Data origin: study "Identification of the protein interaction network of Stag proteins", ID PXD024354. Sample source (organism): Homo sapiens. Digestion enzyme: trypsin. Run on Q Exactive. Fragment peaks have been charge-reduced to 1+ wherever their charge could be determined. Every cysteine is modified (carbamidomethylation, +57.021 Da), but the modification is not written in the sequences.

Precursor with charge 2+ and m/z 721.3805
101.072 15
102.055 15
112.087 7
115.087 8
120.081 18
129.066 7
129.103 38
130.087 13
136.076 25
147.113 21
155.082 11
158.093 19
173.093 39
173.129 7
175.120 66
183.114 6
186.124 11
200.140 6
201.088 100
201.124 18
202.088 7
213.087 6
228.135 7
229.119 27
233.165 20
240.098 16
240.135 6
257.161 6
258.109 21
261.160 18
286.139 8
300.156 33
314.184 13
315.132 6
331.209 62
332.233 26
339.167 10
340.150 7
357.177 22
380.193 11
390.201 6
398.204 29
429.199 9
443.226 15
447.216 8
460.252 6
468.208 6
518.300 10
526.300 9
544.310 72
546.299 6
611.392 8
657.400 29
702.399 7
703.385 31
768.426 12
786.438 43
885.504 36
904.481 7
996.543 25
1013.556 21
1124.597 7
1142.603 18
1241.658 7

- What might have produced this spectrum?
  AEVEQVELPDGKK
Certainty: near certain

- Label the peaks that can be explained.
  b2 201.088
y5 544.310
y7 786.438
a2 173.093
y1-H2O 129.103
y8 885.504
b3 300.156
y6 657.400
int. PDGK 398.204
int. EV 229.119
y3 332.233
y9-NH3 996.543
int. VEQ 357.177
y9 1013.556
int. EQ 258.109
y1 147.113
int. EV-CO 201.124
y10 1142.603
int. EQ-H2O 240.098
Imm-E 102.055
Imm-Q 101.072
y1-NH3 130.087
y7-H2O 768.426
int. GK 186.124
int. VEQ-H2O 339.167
b4 429.199
y5-H2O 526.300
y10-H2O 1124.597
int. QV 228.135
int. QV-CO 200.140
int. PD 213.087

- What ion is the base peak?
  m/z 201.088 represents b2, namely the first 2 residues (AE), charge 1+.